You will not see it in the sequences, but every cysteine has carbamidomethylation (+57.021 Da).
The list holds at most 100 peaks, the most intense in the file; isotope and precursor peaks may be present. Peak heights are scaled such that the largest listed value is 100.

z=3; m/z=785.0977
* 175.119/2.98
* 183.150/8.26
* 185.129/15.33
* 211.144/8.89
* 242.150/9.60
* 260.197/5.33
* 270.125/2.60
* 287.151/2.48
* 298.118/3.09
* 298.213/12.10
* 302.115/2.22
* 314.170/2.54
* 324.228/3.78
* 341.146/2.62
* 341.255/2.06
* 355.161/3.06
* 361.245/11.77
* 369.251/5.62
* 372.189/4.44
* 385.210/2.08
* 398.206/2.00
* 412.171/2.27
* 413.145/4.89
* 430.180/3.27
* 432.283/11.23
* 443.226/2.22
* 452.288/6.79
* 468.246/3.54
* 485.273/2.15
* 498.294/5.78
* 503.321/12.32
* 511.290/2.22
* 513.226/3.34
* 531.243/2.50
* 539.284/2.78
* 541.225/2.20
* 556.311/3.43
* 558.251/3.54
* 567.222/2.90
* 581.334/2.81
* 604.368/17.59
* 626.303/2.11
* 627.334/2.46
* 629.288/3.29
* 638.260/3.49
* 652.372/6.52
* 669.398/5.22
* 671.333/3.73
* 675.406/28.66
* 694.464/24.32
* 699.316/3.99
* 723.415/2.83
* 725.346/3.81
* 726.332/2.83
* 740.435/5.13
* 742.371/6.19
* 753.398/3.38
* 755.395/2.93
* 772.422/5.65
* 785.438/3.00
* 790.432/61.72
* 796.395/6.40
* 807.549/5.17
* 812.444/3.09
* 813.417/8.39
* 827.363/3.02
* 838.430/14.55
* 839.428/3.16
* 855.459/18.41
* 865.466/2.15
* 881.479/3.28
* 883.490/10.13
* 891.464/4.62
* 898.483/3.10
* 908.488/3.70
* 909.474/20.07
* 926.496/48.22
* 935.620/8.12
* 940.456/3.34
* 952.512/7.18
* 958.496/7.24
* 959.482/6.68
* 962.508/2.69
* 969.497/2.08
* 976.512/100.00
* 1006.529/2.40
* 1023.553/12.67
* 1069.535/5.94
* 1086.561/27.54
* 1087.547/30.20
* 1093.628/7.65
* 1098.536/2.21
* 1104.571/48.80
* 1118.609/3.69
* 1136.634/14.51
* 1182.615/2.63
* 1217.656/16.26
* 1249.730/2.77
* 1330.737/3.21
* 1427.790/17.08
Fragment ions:
260.197: y(2)
361.245: y(3)
432.283: y(4)
503.321: y(5)
604.368: y(6)
675.406: y(7)
790.432: y(8)
976.512: y(9)
1104.571: y(10)
1217.656: y(11)
1330.737: y(12)
1427.790: y(13)
185.129: b(2)
298.213: b(3)
369.251: b(4)
498.294: b(5)
669.398: b(6)
740.435: b(7)
855.459: b(8)
926.496: b(9)
1023.553: b(10)
1136.634: b(11)
772.422: y(8)-H2O
958.496: y(9)-H2O
959.482: y(9)-NH3
1086.561: y(10)-H2O
1087.547: y(10)-NH3
652.372: b(6)-NH3
838.430: b(8)-NH3
908.488: b(9)-H2O
909.474: b(9)-NH3
1006.529: b(10)-NH3
341.255: a(4)
183.150: int(PL-CO)
211.144: int(PL)
242.150: int(IQ)
302.115: int(WD)
314.170: int(LAE)
324.228: int(PLI)
355.161: int(ADAP)
372.189: int(AEK(+43.01))
443.226: int(AEK(+43.01)A)
452.288: int(PLIQ)
485.273: int(LAEK(+43.01))
753.398: int(PLIQWD)
839.428: b(8)-NH3+i
Sequences that fit:
1. AILAEK(+43.01)ADAPLIQWDATAATLK, 90%
Calculated monoisotopic mass: 2352.2689 Da
Matched intensity: 75%
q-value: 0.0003
Protein match: Cytidine deaminase (cdd, A0A6S5JPP5)
Protein positions: 260-281
Species: Enterobacter cloacae
Observed mass: 2352.271 Da
Order not fixed by the main ion series: A1-I2, L21-K22

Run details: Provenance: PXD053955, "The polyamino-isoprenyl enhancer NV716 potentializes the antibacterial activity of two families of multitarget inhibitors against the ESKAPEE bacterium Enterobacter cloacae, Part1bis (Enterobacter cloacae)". The origin of the sample is Enterobacter cloacae. Experimental condition: strain: ATCC 23355; material: cell lysate; extract: streptavidin enrichment of click-labelled proteins. Enzymatic digestion was performed using trypsin. The mass spectrometer was Q Exactive Plus. These are deconvoluted peaks, so an ion of higher charge, the precursor included, can appear at its 1+ m/z.